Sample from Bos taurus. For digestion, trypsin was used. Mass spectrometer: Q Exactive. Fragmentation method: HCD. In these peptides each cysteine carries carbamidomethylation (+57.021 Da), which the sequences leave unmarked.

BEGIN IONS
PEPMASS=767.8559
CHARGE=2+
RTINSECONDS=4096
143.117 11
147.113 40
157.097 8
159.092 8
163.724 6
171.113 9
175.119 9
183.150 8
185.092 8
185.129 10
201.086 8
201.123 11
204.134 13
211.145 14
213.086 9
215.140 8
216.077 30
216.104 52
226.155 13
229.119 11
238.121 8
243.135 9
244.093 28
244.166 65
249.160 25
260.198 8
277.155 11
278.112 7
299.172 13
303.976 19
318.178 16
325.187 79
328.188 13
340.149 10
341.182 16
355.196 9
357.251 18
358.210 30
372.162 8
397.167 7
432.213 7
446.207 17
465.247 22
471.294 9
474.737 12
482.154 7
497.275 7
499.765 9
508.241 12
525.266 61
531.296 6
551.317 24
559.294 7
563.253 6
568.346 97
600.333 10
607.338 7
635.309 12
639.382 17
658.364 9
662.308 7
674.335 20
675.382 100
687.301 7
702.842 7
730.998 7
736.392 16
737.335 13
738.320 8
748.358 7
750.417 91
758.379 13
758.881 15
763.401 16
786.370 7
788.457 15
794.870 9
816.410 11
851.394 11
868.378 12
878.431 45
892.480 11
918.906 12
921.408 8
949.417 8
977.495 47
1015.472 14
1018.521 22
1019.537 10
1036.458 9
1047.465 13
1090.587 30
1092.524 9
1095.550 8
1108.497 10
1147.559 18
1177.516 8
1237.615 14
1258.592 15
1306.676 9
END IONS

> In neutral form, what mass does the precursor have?
With 1.00728 as the proton mass, (m/z − 1.00728) × 2 = 1533.697 Da.

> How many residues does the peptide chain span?
14 residues long.

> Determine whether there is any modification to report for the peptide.
No.

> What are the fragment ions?
147.113 = y1 +K | 204.134 = y2 +G | 318.178 = y3 +N | 465.247 = y4 +F | 675.382 = y6 +PL | 1018.521 = y9 +DDI | 1147.559 = y10 +E | 1258.592 = y11-H2O

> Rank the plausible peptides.
* GSNEEDDIPLFNGK: very strong

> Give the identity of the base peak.
The peak at m/z 675.382 is the ion y6, which here means the last 6 residues (PLFNGK), charge 1+.

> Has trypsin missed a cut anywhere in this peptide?
It has none.

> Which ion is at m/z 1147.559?
The m/z 1147.559 peak is y10, meaning the last 10 residues (EDDIPLFNGK), charge 1+.